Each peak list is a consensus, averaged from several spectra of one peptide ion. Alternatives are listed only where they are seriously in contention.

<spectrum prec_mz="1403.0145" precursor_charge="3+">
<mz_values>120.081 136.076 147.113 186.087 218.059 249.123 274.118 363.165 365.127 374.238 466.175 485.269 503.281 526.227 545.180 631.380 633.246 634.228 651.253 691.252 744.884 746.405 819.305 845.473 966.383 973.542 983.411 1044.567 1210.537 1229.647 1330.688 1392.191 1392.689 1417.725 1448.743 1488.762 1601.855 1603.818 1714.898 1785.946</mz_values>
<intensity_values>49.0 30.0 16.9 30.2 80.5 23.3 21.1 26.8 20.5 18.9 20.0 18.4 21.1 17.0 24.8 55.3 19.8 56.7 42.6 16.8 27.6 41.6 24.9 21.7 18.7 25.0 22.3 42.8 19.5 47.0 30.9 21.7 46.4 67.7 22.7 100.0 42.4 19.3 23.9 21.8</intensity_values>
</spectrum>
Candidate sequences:
- GC[Carbamidomethyl]FTN[Deamidated]AGQFQVVIGTN[Deamidated]VGDYYQALIASTGQAQVDKEQVK, probability 0.35
- GC[Carbamidomethyl]FTNAGQFQ[Deamidated]VVIGTN[Deamidated]VGDYYQALIASTGQAQVDKEQVK, probability 0.30
- GC[Carbamidomethyl]FTNAGQFQVVIGTN[Deamidated]VGDYYQ[Deamidated]ALIASTGQAQVDKEQVK, probability 0.25
- GC[Carbamidomethyl]FTNAGQ[Deamidated]FQVVIGTN[Deamidated]VGDYYQALIASTGQAQVDKEQVK, probability 0.05
The doubt is over which residue is modified.
Protein: PTS system trehalose-specific EIIBC component (treB, P36672)
Organism: Escherichia coli
Assigned peaks for the first candidate: F immonium = 120.081, Y immonium = 136.076, y1 = 147.113, int(GQ) = 186.087, b2 = 218.059, int(FT) = 249.123, int(YQA) = 363.165, b3 = 365.127, y3 = 374.238, b4 = 466.175, y4-H2O = 485.269, y4 = 503.281, int(YYQA) = 526.227, y5 = 631.380, b6-H2O = 634.228, b7-H2O = 691.252, y14^2+ = 744.884, y6 = 746.405, b8-H2O = 819.305, y7 = 845.473, b9-H2O = 966.383, y9 = 1044.567, y11 = 1229.647, y12 = 1330.688, y26^2+ = 1392.689, y13 = 1417.725, y14 = 1488.762, y15 = 1601.855, y30-NH3^2+ = 1603.818

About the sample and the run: The sample comes from Escherichia coli. The method of fragmentation was HCD.